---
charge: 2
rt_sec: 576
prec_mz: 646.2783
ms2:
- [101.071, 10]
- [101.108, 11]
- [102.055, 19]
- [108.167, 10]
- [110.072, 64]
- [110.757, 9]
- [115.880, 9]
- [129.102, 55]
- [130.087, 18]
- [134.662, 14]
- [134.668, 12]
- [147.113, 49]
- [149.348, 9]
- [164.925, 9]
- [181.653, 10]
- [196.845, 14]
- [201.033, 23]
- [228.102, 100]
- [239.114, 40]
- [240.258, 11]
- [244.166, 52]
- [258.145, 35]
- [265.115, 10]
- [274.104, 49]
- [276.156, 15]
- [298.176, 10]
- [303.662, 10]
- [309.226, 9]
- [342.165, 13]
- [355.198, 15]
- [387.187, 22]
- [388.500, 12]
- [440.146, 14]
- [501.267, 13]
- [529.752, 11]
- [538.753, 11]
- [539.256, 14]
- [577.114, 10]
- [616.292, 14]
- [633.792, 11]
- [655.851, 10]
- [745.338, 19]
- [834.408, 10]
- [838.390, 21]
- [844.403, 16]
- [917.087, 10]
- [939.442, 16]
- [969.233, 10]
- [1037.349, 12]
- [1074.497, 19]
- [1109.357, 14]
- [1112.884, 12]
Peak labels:
147.113 → y1
244.166 → y2
501.267 → y4
616.292 → y5
745.338 → y6
844.403 → y7
1074.497 → y9
129.102 → y1-H2O
130.087 → y1-NH3
355.198 → y3-H2O
101.071 → imm Q
101.108 → imm K
102.055 → imm E
Sequences that fit: {"GC[+57.0215]TEVEDQEPK": "near certain, 99%"}
PTMs: carbamidomethylation on C2; Molecular formula: C51H82N14O23S; Theoretical neutral mass: 1290.5398 Da; Mass error: +1.7 ppm; Matched intensity: 30%; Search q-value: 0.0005; Protein: CD177 antigen (Cd177, Q8R2S8); Position in protein: 76-86; Organism: Mus musculus; Neutral mass: 1290.542 Da; Stretches of unproven order: G1-C2, T3-E4, Q8-E9

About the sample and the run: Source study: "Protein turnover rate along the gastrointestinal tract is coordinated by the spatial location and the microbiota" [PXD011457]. Sample source (organism): Mus musculus. Sample details: fraction: SAX fraction pH 3. Digestion was done with trypsin. Precursor fragmentation: HCD.